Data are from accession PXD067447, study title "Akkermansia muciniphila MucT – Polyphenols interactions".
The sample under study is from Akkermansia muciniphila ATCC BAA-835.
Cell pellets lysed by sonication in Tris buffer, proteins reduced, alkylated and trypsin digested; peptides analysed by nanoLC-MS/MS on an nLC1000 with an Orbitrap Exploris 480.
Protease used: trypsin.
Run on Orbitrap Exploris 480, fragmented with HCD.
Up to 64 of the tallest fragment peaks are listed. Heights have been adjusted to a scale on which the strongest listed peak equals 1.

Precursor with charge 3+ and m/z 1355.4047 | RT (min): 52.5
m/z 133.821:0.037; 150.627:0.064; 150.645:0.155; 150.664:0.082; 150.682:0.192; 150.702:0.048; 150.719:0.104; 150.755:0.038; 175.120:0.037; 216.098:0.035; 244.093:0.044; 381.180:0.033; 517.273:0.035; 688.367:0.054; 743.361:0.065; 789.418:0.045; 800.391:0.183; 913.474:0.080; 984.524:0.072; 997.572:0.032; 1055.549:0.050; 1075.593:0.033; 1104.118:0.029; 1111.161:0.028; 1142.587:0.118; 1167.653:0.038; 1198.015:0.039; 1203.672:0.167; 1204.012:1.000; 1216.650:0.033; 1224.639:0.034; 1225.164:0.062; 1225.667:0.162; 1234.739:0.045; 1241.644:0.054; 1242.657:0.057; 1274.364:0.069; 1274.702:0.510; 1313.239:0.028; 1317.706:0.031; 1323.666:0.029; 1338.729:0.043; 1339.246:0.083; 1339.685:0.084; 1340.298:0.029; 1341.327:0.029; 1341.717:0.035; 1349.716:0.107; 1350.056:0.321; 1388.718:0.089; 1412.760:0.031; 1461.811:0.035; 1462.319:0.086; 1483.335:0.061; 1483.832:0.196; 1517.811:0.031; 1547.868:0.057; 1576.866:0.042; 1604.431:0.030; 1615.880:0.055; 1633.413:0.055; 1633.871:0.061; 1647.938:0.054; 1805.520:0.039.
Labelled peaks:
| m/z | ion |
|---|---|
| 175.120 | y_1 +R |
| 517.273 | y_5 |
| 743.361 | y_7 +PE |
| 800.391 | y_8 +G |
| 913.474 | y_9 +I |
| 984.524 | y_10 +A |
| 1055.549 | y_11 +A |
| 1142.587 | y_12 +S |
| 1241.644 | y_13 +V |
| 1388.718 | y_14 +F |
| 1615.880 | y_16 +VK |
| 1483.335 | y_29++ |
| 1274.364 | y_37+++ |
| 244.093 | b_2 +NE |
| 1167.653 | b_22++ |
| 1225.164 | b_23++ +D |
| 1274.702 | b_24++ +V |
| 1338.729 | b_25++ +K |
| 1461.811 | b_27++ +FV |
| 1224.639 | y_13-NH3 |
| 1216.650 | b_23-NH3++ |
| 216.098 | a_2 |
| 1349.716 | parent-NH3+++ |
| 381.180 | internal PDPA |
| 1225.667 | b_23++ iso1 |
| 1242.657 | y_13 iso1 |
| 1350.056 | parent-NH3+++ iso1 |
| 1462.319 | b_27++ iso1 |
| 1483.832 | y_29++ iso1 |
Best hit: NEPDPAFSLKPVAARLSELLGKDVKFVSAAIGPEAEAAR
Confidence: 90%
Elemental formula: C182H295N49O56 | Mass error: +4.4 ppm | Intensity explained: 48% | Protein match: Phosphoglycerate kinase (pgk, B2UKW8) | Taxon: Akkermansia muciniphila | Observed mass: 4063.192 Da | Residues the ladder does not order: N1-E2, P3-K10, P11-K22, P33-E34, A35-A38